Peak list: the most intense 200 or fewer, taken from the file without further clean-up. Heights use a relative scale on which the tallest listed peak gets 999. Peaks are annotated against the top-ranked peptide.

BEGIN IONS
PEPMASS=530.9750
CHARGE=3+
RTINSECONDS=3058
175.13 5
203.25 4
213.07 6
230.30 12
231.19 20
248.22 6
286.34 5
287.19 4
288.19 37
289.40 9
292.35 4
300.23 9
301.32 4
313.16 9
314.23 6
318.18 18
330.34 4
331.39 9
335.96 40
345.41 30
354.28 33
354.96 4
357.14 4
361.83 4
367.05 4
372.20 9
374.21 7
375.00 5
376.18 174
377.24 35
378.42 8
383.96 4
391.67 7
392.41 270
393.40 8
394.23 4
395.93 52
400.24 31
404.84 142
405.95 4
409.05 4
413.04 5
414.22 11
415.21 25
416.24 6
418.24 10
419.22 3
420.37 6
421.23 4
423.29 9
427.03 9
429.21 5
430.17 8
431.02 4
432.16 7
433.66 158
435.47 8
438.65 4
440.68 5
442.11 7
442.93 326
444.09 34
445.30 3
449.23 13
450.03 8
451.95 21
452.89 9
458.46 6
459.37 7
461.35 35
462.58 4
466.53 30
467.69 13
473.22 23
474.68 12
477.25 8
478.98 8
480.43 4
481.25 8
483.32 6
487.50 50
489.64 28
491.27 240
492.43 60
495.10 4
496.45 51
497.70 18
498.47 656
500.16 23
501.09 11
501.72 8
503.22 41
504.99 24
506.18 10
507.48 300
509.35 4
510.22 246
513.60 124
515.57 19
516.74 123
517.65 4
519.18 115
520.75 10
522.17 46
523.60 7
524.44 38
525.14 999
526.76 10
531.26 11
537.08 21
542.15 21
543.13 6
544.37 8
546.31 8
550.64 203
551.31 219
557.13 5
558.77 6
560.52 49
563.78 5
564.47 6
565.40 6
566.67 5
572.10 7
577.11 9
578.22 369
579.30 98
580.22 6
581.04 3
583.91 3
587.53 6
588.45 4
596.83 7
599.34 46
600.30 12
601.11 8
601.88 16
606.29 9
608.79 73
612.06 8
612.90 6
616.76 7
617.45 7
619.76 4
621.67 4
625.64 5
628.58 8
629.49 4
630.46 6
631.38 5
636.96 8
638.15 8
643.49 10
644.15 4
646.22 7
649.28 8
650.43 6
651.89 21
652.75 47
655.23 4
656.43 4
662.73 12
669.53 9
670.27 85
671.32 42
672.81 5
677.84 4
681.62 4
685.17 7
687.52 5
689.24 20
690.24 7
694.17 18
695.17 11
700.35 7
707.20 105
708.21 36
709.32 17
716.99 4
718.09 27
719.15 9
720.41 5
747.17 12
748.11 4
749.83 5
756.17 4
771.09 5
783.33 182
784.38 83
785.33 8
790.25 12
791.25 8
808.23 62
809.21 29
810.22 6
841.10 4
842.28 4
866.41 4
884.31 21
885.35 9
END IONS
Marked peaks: 376.18: y(1); 491.27: y(2); 578.22: y(3); 707.20: y(4); 808.23: y(5); 404.84: y(5)²⁺; 461.35: y(6)²⁺; 415.21: b(2); 670.27: b(5); 783.33: b(6); 392.41: b(6)²⁺; 442.93: b(7)²⁺; 507.48: b(8)²⁺; 551.31: b(9)²⁺; 473.22: y(2)-H2O; 689.24: y(4)-H2O; 510.22: b(3)-H2O; 433.66: b(7)-H2O²⁺; 498.47: b(8)-H2O²⁺; 500.16: a(3); 525.14: prec-H2O³⁺; 377.24: y(1) iso1; 416.24: b(2) iso1; 492.43: y(2) iso1; 579.30: y(3) iso1; 671.32: b(5) iso1; 690.24: y(4)-H2O iso1; 708.21: y(4) iso1; 784.38: b(6) iso1; 809.21: y(5) iso1
Possible peptides: {"[TMT6plex]-ANIAAITESDK[TMT6plex]": "99%"}
PTMs: a TMT 6/10/11-plex tag on the N-terminus and a TMT 6/10/11-plex tag on K11; Molecular formula: C63[13C]8H121N15[15N]2O23; Precursor error: +0.1 ppm; Intensity explained: 67%; Bond coverage: 7 of 10; Measured neutral mass: 1589.903 Da; Order taken from the database: A1-N2, I3-A5

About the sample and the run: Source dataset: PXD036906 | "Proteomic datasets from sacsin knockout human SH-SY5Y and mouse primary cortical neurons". The sample derives from Mus musculus. The digestion used trypsin. The technique used to fragment the peptides was CID. Low-resolution MS/MS; allow 0.5 m/z on fragment masses.